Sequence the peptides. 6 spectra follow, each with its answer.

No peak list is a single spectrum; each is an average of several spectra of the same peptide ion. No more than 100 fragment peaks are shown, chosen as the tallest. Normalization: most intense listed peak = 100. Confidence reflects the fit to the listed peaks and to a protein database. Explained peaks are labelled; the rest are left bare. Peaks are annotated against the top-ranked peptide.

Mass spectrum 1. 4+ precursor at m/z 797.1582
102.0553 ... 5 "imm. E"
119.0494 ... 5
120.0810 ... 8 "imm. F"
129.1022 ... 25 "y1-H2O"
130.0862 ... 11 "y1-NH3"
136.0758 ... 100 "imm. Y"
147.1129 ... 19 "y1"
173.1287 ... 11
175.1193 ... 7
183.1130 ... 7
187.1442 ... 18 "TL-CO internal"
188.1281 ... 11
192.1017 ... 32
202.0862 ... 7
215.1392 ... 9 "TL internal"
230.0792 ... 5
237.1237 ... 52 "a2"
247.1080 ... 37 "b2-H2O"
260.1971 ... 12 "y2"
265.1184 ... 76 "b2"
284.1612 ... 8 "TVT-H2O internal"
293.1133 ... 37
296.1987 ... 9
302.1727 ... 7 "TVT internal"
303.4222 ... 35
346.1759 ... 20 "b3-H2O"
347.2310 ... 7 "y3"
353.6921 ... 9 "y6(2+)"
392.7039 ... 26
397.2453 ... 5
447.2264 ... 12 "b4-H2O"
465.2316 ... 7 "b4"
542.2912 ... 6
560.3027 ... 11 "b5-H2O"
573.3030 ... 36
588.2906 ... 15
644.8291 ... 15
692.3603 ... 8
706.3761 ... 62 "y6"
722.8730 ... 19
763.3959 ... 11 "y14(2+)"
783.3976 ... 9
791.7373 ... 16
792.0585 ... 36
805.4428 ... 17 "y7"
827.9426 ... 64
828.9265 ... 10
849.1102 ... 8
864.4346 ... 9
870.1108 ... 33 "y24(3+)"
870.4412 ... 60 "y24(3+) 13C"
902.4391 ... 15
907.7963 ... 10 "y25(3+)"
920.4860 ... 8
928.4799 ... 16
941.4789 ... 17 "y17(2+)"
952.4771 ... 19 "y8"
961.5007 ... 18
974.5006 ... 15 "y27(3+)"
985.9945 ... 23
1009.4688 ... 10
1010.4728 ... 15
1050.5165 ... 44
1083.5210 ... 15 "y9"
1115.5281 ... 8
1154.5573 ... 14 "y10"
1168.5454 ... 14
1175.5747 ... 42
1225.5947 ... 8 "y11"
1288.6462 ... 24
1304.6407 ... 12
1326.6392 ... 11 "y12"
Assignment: YTVTLPDGTKVEELNKATAAMM(+15.99)VPFDSIK (95%)
Chemical formula: C141H229N33O46S2
Cleavages seen: 15 of 28
Protein match: Protein YdgH (ydgH, P76177)
Residues whose order the peaks leave open: Y1-T2, V3-T4, P6-E12, E13-N15, K16-A17, P24-D26

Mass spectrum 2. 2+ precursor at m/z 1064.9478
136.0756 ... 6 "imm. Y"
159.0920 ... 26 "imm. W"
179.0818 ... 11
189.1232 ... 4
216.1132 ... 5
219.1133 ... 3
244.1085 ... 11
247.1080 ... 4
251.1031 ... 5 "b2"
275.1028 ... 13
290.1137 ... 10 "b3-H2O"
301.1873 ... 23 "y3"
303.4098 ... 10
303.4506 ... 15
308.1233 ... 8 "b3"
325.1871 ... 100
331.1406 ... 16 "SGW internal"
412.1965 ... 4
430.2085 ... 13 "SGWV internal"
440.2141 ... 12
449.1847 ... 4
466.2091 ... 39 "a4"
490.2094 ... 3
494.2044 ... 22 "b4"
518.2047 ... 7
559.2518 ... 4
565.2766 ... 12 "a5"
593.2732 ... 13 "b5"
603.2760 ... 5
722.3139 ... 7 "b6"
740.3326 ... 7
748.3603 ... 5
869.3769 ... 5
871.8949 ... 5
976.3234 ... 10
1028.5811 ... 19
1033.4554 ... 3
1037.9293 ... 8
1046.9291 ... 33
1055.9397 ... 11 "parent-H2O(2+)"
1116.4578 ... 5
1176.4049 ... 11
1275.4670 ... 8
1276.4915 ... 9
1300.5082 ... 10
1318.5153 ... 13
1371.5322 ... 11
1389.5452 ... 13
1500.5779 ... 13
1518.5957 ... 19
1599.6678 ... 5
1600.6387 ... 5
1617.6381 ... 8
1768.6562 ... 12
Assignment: YSGWVEAFDNDEHYDPGK (90%)
Chemical formula: C96H125N23O33
Cleavages seen: 6 of 17
Residues whose order the peaks leave open: Y1-S2, A7-D15, P16-K18

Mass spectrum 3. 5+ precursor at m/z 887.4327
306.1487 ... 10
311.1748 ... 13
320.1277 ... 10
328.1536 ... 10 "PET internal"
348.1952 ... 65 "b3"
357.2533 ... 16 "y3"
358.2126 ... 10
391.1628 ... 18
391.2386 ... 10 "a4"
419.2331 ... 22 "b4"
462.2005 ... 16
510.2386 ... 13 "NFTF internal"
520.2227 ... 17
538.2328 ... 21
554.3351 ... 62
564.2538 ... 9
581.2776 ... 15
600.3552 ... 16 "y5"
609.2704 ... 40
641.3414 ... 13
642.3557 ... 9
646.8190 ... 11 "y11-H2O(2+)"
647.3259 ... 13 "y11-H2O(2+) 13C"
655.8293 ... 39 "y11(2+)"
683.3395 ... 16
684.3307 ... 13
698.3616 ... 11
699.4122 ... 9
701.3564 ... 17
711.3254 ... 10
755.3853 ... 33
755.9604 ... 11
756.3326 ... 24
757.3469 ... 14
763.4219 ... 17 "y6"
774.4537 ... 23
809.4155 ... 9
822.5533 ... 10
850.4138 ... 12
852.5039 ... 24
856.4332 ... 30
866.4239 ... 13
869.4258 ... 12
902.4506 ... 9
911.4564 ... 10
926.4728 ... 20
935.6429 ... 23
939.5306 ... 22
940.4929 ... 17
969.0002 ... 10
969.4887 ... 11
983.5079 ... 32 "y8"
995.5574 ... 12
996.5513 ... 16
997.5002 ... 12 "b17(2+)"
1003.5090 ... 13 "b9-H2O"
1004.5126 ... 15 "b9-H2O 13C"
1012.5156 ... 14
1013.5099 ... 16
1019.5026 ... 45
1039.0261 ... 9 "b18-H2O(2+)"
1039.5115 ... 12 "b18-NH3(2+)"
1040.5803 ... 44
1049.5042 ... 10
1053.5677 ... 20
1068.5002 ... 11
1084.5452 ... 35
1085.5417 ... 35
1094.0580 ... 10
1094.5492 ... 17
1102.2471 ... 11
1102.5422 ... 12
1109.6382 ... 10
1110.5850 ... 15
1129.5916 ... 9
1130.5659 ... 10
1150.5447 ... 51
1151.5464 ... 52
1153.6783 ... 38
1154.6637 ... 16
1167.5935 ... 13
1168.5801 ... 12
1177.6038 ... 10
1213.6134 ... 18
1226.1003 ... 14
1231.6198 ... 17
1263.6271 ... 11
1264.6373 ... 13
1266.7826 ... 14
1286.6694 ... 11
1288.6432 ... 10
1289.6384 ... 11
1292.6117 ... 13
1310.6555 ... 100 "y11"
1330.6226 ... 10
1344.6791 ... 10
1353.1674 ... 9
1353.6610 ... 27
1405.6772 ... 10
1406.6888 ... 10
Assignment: YAIAPAFTWRPNDKTNFTFLSYFQNEPETGYYGWLPK (90%)
Chemical formula: C213H290N48O57
Cleavages seen: 8 of 36
Residues whose order the peaks leave open: Y1-I3, P5-F17, T18-E26, P27-T29, G30-Y31, G33-W34, L35-K37

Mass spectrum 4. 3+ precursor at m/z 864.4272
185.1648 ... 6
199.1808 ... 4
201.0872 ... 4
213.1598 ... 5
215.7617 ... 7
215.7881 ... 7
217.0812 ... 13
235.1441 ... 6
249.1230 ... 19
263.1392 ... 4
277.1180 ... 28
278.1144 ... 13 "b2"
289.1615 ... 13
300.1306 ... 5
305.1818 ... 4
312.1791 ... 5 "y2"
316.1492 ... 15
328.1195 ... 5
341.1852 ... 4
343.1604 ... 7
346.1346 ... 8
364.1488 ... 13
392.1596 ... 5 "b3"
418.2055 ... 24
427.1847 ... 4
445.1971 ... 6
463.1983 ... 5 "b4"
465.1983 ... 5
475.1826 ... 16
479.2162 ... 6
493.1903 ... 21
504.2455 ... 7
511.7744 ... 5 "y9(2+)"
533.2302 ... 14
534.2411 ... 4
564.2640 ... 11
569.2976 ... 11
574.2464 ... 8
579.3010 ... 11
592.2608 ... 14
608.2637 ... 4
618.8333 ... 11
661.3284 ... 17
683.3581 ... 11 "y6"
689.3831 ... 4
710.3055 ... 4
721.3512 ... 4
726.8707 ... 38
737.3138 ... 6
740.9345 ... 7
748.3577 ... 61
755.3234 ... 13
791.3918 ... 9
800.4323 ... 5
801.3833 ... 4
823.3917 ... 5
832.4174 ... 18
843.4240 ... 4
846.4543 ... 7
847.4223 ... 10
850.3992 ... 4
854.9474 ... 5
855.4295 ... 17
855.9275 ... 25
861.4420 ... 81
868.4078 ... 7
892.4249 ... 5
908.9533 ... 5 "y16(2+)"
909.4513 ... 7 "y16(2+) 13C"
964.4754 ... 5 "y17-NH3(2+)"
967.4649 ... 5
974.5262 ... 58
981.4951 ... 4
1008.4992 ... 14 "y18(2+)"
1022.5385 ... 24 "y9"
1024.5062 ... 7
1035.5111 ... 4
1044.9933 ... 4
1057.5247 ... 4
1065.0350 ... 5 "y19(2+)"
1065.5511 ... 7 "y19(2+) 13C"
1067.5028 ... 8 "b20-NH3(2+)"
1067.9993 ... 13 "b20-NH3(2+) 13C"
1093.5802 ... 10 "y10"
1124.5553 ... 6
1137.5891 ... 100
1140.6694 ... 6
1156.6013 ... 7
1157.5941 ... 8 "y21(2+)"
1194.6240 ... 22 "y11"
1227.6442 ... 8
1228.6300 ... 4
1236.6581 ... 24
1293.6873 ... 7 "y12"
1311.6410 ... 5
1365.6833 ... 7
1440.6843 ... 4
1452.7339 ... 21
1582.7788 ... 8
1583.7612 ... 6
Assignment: YNNALAQSC(+57.02)YLVTAPELGKGEHR (90%)
Chemical formula: C112H175N33O36S
Cleavages seen: 11 of 22
Protein match: Ion-translocating oxidoreductase complex subunit G (rsxG, P77285)
Residues whose order the peaks leave open: Y1-N2, A6-Q7, S8-L11, P15-L17, G18-E21, H22-R23

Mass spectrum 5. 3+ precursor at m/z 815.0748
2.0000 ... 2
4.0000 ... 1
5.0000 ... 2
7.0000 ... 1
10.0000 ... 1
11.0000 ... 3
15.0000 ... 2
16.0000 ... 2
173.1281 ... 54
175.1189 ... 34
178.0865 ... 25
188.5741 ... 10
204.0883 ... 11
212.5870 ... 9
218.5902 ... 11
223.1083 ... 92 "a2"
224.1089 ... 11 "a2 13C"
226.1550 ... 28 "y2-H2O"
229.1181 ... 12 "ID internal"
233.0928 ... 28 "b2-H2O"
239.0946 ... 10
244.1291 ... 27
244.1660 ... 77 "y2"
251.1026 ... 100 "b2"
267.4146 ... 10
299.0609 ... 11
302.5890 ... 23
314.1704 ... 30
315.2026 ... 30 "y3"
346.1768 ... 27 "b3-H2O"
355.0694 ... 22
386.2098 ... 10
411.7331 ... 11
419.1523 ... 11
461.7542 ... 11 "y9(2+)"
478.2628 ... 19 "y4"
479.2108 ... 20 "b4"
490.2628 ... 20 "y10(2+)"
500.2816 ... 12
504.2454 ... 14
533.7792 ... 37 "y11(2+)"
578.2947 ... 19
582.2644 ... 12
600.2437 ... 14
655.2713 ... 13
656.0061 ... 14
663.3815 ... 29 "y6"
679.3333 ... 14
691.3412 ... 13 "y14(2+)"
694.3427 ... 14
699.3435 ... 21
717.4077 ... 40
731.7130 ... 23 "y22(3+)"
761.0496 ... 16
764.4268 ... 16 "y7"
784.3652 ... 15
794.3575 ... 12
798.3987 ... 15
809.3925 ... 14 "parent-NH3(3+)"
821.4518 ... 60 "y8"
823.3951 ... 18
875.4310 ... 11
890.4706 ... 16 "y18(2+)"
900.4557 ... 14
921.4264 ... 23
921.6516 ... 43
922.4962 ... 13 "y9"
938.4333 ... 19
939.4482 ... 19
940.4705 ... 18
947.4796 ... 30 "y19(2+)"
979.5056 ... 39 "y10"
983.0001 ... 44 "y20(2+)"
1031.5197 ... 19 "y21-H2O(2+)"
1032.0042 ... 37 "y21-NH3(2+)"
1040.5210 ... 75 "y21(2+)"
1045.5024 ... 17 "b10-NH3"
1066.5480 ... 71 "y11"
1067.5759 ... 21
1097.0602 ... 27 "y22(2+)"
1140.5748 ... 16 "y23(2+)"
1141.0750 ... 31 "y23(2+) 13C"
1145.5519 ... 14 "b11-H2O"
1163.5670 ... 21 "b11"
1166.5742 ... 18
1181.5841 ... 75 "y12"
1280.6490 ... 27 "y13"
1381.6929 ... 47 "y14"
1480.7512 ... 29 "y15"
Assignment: YSIDANNGKVTVDSGTGTGKYAPK (99%)
Chemical formula: C105H167N29O38
Cleavages seen: 19 of 23
Residues whose order the peaks leave open: N7-K9, G19-K20, P23-K24

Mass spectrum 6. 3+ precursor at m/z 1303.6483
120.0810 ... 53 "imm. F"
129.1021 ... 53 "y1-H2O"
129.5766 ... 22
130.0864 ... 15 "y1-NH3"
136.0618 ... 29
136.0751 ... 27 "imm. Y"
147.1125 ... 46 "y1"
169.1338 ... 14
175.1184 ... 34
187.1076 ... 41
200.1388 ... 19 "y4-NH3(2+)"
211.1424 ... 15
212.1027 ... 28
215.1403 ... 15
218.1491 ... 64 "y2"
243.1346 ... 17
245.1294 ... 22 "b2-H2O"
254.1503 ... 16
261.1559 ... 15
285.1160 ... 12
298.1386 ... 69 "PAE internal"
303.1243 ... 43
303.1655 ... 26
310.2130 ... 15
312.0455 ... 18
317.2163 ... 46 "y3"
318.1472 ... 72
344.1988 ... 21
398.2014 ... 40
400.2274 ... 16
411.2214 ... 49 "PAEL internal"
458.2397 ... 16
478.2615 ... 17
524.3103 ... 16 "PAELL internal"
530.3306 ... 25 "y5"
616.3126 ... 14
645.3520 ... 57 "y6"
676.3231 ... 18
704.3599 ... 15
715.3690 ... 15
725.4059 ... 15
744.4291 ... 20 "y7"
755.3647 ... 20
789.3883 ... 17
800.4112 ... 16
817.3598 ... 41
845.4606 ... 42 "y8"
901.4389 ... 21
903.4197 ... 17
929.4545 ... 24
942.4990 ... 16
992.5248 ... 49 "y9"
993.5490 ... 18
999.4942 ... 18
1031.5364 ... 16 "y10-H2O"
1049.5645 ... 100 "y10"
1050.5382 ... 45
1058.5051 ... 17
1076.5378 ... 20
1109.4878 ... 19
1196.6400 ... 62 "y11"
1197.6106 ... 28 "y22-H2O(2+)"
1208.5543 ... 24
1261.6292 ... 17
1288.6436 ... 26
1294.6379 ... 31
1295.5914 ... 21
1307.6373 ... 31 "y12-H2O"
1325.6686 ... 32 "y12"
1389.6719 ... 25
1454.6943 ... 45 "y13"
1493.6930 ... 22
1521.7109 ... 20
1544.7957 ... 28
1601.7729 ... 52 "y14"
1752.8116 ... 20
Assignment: YVGLNGAIVGM(+15.99)TTFGESAPAELLFEEFGFTVDNVVAK (90%)
Chemical formula: C179H270N40O56S
Cleavages seen: 13 of 36
Protein match: Transketolase 1 (tktA, P27302)
Residues whose order the peaks leave open: Y1-L23, N33-V34

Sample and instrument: Sample origin: Escherichia coli. Acquired with HCD fragmentation.